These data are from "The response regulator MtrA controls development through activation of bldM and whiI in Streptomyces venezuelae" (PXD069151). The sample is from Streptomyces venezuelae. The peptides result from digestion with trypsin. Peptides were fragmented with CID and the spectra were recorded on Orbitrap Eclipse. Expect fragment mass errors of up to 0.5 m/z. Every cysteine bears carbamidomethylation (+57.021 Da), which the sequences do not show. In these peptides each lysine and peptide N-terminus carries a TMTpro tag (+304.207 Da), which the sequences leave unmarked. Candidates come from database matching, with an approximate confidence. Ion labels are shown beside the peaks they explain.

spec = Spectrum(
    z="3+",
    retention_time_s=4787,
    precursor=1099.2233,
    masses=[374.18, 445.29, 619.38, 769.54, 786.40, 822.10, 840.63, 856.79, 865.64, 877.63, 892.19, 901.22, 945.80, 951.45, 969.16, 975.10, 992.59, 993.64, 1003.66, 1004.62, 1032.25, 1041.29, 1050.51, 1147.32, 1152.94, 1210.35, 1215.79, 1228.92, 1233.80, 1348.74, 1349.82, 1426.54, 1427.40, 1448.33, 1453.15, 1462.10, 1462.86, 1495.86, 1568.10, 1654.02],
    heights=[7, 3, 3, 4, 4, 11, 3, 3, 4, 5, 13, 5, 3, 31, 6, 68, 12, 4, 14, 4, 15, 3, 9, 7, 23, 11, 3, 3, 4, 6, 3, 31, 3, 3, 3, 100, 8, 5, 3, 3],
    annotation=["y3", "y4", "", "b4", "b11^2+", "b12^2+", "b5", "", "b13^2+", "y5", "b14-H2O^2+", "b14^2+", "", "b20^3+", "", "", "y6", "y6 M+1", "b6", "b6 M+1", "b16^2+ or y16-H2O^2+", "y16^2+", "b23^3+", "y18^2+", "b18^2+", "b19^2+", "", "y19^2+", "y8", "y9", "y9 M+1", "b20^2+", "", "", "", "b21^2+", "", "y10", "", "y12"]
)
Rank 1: VLHDAYPDLNEASAFDQIDKAPEE
Estimated confidence: secure
Competing matches: n/a
PTMs: only the fixed ones
Calculated monoisotopic mass: 3294.6541 Da
Mass error: -1.8 ppm
Intensity explained: 77%
Backbone bonds with an ion: 15 of 23
Protein: Elongation factor Tu (tuf, A0A5P2BKF2)
Termini: one end was not made by the enzyme